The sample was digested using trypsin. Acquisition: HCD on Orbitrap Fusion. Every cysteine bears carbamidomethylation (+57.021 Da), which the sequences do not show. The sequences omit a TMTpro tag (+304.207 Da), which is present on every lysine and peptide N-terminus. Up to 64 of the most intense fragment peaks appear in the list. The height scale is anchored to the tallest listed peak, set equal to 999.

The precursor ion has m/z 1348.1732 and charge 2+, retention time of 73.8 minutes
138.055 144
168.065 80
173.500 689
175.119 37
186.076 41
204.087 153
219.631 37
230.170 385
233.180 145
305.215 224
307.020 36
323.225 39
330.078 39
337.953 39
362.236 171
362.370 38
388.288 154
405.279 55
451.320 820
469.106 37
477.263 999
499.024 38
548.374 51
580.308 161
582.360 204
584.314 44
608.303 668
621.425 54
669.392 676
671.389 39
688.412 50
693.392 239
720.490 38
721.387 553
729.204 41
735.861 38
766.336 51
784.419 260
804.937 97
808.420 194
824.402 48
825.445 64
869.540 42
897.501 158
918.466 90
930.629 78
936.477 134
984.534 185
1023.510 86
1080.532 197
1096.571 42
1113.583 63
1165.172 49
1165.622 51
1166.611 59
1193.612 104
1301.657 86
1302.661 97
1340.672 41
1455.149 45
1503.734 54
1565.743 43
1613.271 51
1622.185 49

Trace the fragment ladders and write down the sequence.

Precursor neutral mass is 2694.332 Da (m/z 1348.1732, charge state 2+).

y ladder, starting at 19.018 for water plus a proton, read from the C-terminus:
y1 451.320: +432.302 = K(+304.21)
y2 582.360: +131.040 = M
y3 669.392: +87.032 = S
y4 784.419: +115.027 = D
y5 897.501: +113.082 = L/I
y6 984.534: +87.033 = S
y7 1113.583: +129.049 = E
y9 1301.657: +188.074 = a gap, perhaps G + M, or S + T
MH+ minus the last y ion: 1393.68 = an open gap

b fragments, read from the N-terminus, starting with one proton (1.007):
b1 362.236: +361.229 = G with the terminal +304.21
b2 477.263: +115.027 = D
b3 608.303: +131.040 = M
b4 721.387: +113.084 = L/I
b5 808.420: +87.033 = S
b6 936.477: +128.057 = Q
b7 1023.510: +87.033 = S
b8 1080.532: +57.022 = G
b9 1193.612: +113.080 = L/I

From b 1193.612, y 1301.657 and the neutral mass: 201.08 = a gap, perhaps N + S

Together the steps give GDMLSQSGL[201.08][188.074]ESLDSMK, with each open stretch written as its mass. L is written for L/I.

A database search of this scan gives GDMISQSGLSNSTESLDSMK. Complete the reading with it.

- SN: calculated 201.075, observed 201.08
- ST: calculated 188.080, observed 188.074
Total: 2694.334 Da calculated, 2694.332 Da from the precursor.

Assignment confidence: 99%
Annotated peaks: 305.215 -> cleaved tag | 362.236 -> b1 | 451.320 -> y1 | 477.263 -> b2 | 580.308 -> a3 | 582.360 -> y2 | 608.303 -> b3 | 669.392 -> y3 | 693.392 -> a4 | 721.387 -> b4 | 784.419 -> y4 | 808.420 -> b5 | 897.501 -> y5 | 918.466 -> b6-H2O | 936.477 -> b6 | 984.534 -> y6 | 1023.510 -> b7 | 1080.532 -> b8 | 1113.583 -> y7 | 1165.622 -> a9 | 1193.612 -> b9 | 1301.657 -> y9 | 1302.661 -> y9 13C | 1565.743 -> b13-NH3